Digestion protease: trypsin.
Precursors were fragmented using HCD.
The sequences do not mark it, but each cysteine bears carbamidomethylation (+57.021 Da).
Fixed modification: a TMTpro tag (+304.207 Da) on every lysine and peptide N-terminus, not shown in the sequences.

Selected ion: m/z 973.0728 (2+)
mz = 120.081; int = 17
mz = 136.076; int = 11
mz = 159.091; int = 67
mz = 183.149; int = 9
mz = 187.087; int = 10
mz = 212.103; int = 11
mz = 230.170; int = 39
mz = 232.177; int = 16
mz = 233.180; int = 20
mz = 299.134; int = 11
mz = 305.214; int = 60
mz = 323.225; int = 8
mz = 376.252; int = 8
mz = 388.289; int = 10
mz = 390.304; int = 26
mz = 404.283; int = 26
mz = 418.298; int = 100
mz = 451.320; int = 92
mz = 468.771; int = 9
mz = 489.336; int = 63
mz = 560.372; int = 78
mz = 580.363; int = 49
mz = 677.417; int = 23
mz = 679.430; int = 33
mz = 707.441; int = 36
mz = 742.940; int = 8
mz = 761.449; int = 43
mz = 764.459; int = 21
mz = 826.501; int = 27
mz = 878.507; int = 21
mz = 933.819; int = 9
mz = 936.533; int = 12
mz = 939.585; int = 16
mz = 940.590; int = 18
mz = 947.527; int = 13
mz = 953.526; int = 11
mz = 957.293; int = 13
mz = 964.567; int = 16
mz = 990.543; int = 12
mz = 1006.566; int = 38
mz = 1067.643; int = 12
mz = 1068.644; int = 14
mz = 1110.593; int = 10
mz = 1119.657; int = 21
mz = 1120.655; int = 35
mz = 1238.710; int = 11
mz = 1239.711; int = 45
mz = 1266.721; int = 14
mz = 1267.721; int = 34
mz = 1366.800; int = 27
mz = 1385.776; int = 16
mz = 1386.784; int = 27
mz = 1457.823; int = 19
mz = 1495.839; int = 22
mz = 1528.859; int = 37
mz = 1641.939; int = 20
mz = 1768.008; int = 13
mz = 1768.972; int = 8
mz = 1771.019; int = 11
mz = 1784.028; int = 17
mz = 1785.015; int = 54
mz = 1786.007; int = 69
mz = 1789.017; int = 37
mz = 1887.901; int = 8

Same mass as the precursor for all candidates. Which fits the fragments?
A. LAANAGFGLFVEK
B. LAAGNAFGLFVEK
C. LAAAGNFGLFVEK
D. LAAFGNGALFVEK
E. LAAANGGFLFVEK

Choice D, LAAFGNGALFVEK.

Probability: 99%
What each peak is: 451.320 is y1, 580.363 is y2, 679.430 is y3, 826.501 is y4, 939.585 is y5, 1067.643 is y7, 1238.710 is y9, 1385.776 is y10, 418.298 is b1, 489.336 is b2, 560.372 is b3, 707.441 is b4, 764.459 is b5, 878.507 is b6, 1006.566 is b8, 1119.657 is b9, 1266.721 is b10, 390.304 is a1, 964.567 is p-NH3^2+, 120.081 is F immonium, 305.214 is tag ion, 940.590 is y5 M+1, 1068.644 is y7 M+1, 1386.784 is y10 M+1